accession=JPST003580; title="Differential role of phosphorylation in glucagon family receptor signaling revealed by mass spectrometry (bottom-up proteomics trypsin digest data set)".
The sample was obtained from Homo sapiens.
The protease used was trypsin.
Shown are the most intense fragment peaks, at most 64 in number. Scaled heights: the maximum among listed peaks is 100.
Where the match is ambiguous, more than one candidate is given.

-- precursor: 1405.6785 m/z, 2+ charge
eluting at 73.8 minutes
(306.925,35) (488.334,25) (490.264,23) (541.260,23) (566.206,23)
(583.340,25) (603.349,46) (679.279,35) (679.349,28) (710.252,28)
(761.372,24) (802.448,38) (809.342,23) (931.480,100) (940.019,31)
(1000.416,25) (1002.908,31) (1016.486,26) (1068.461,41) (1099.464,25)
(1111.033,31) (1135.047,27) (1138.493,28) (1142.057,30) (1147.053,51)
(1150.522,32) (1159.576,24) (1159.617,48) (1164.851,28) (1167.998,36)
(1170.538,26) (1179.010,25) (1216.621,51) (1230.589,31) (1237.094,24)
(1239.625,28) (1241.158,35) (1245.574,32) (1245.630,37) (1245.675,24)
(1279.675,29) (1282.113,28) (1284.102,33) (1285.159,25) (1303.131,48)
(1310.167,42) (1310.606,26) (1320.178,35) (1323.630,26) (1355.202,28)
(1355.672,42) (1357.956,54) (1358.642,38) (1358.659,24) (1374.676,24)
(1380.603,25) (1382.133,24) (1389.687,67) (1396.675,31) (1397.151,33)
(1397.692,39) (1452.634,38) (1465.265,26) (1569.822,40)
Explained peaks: 490.264 is y4; 603.349 is y5 +I; 802.448 is y7 +AQ; 931.480 is y8 +E; 1245.630 is y11 +SNL; 566.206 is b4; 679.279 is b5 +L; 1452.634 is b11; 1396.675 is parent-H2O^2+; 1397.151 is parent-NH3^2+
Peptide matches:
* [Carbamidomethyl]-YC[Carbamidomethyl]GQLQM[Oxidation]IQEQISNLEAQITDVR (long shot)
Measured neutral mass: 2809.342 Da